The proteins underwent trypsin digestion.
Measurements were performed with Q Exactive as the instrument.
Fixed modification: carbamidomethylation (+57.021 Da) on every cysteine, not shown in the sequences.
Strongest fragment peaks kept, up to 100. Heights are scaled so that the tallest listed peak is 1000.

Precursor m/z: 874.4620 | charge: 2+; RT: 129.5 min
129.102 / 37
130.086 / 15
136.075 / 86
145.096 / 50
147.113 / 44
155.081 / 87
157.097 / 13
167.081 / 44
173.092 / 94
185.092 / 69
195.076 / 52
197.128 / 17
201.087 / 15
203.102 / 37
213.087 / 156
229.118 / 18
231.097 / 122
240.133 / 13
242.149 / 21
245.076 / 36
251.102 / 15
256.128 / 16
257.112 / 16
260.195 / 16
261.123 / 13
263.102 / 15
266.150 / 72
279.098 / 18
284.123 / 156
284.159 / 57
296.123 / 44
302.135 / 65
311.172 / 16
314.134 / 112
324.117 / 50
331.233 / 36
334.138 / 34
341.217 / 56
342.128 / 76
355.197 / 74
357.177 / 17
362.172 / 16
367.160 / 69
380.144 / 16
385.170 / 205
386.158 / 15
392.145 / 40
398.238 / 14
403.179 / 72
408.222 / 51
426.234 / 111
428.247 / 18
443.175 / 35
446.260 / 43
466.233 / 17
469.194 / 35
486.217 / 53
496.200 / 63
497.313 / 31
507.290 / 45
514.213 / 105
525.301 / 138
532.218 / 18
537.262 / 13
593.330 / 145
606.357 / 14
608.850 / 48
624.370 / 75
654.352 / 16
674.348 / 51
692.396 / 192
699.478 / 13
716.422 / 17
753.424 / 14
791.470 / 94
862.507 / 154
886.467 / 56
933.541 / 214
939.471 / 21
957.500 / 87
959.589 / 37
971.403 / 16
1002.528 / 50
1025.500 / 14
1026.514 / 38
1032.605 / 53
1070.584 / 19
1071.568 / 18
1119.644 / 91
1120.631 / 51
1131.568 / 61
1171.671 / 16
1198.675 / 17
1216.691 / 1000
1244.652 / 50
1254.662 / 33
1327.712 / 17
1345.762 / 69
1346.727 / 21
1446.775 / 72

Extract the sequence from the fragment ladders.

For the precursor at m/z 874.4620 in charge state 2+, the neutral mass is 1746.909 Da.

Here is the y series, read from the C-terminus and starting from water plus a proton (19.018):
y1 147.113: +128.095 = K
y2 260.195: +113.082 = L/I
y3 331.233: +71.038 = A
y4 446.260: +115.027 = D
y5 593.330: +147.070 = F
y6 692.396: +99.066 = V
y7 791.470: +99.074 = V
y8 862.507: +71.037 = A
y9 933.541: +71.034 = A
y10 1032.605: +99.064 = V
y11 1119.644: +87.039 = S
y12 1216.691: +97.047 = P
y14 1446.775: +230.084 = a mass that would fit E + T
Going from the last y ion to the whole peptide (MH+): 301.14 = a gap (residues unknown)

b ions, from the N-terminus, starting at a proton (1.007):
b2 173.092: +172.085 = a mass that would fit A + T
b3 302.135: +129.043 = E
b4 403.179: +101.044 = T
b5 532.218: +129.039 = E

The steps fix <172.085>ETEPSVAAVVFDALK, where a mass stands for residues that they leave open. L stands for leucine or isoleucine, which have the same mass.

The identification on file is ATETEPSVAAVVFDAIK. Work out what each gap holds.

172.085 Da is AT, whose residues add up to 172.085.
Peptide mass: 1746.904 Da (calculated).

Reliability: very high
Fragment annotation: 129.102 is y1-H2O, 130.086 is y1-NH3, 145.096 is a2, 147.113 is y1, 155.081 is b2-H2O, 157.097 is internal PS-CO, 167.081 is internal PS-H2O, 173.092 is b2, 185.092 is internal PS, 203.102 is internal TE-CO, 213.087 is internal TE-H2O, 231.097 is internal TE, 242.149 is internal VAA, 260.195 is y2, 263.102 is internal FD, 266.150 is internal PSV-H2O, 284.123 is b3-H2O, 284.159 is internal PSV, 296.123 is internal EPS-H2O, 302.135 is b3, 314.134 is internal EPS, 331.233 is y3, 334.138 is internal FDA, 341.217 is internal VAAV, 355.197 is internal PSVA, 362.172 is internal VFD, 385.170 is b4-H2O, 403.179 is b4, 426.234 is internal PSVAA, 428.247 is y4-H2O, 446.260 is y4, 514.213 is b5-H2O, 525.301 is internal PSVAAV, 532.218 is b5, 593.330 is y5, 608.850 is y12++, 692.396 is y6, 791.470 is y7, 862.507 is y8, 933.541 is y9, 1032.605 is y10, 1119.644 is y11, 1198.675 is y12-H2O, 1216.691 is y12, 1327.712 is y13-H2O, 1446.775 is y14